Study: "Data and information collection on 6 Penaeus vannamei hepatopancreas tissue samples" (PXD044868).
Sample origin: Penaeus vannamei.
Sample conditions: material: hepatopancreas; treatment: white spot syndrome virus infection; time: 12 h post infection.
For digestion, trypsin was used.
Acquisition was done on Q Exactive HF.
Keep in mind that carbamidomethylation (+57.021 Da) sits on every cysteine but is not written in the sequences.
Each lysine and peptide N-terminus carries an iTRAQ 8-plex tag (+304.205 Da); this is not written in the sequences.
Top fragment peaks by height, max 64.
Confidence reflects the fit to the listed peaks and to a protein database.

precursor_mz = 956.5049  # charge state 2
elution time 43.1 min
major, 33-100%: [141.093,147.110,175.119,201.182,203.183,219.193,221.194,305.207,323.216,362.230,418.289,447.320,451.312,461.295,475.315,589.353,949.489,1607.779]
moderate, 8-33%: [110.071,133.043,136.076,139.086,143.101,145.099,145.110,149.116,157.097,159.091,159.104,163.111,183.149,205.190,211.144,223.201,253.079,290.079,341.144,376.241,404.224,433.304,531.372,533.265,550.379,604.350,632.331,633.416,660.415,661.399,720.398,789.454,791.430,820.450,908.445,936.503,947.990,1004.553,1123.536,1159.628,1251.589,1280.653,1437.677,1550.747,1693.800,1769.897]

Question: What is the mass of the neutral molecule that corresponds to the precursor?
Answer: M = (m/z − 1.00728) × 2 = 1910.995 Da.

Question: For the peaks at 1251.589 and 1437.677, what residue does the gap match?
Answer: A residue mass of 186.079, that of tryptophan (W), matches the observed gap of 186.088.

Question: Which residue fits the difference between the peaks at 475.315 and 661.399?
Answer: The separation is 186.084, consistent with tryptophan (W) at residue mass 186.079.

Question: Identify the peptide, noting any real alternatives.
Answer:
1) GLWQSQFEVEQTR (90%)

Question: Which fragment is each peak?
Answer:
  175.119 y1
  404.224 y3
  533.265 y4
  632.331 y5
  908.445 y7
  1123.536 y9
  1251.589 y10
  1437.677 y11
  1550.747 y12
  362.230 b1
  475.315 b2
  661.399 b3
  789.454 b4
  1004.553 b6
  1280.653 b8
  447.320 a2
  947.990 precursor-NH3²⁺
  159.091 Imm-W

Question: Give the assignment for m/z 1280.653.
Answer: It is b8 at m/z 1280.653: the first 8 residues (GLWQSQFE), charge 1+.

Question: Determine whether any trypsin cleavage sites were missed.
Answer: Zero.

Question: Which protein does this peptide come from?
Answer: Serine proteinase inhibitor 6 (C7M84_023697, A0A3R7MQC8), residues 308 to 320.

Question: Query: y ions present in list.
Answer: y1, y3, y4, y5, y7, y9, y10, y11 and y12.